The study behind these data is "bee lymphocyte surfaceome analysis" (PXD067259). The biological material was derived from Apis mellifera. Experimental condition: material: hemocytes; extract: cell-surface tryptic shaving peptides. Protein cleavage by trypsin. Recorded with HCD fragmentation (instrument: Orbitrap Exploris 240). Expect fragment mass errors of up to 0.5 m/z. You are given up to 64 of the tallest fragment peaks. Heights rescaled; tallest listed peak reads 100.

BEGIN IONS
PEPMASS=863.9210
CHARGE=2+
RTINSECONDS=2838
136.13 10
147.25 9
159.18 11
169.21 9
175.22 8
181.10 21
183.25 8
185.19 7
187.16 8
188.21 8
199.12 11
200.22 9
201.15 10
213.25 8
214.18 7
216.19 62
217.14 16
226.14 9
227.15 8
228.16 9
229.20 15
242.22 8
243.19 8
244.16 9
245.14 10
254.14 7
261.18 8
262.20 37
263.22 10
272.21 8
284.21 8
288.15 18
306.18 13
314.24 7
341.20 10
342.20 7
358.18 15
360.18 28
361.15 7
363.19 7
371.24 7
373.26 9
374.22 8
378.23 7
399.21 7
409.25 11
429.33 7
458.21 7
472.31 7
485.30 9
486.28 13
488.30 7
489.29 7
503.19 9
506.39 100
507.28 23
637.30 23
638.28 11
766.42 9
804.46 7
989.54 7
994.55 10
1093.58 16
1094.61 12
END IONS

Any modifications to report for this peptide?
No reportable modification.

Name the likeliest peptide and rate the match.
SQFGTIVEVEMPFDK - 0.99

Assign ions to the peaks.
147.25  y1
188.21  a2
199.12  b2-NH3
216.19  b2
244.16  y2-H2O
245.14  y2-NH3
262.20  y2
363.19  b3
409.25  y3
488.30  y4-H2O
489.29  y4-NH3
503.19  b5-H2O
506.39  y4
507.28  y4 isotope
637.30  y5
638.28  y5 isotope
766.42  y6
994.55  y8
1093.58  y9
1094.61  y9 isotope

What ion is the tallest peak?
m/z 506.39, ion y4, the last 4 residues (PFDK), charge 1+.

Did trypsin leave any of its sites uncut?
No missed sites.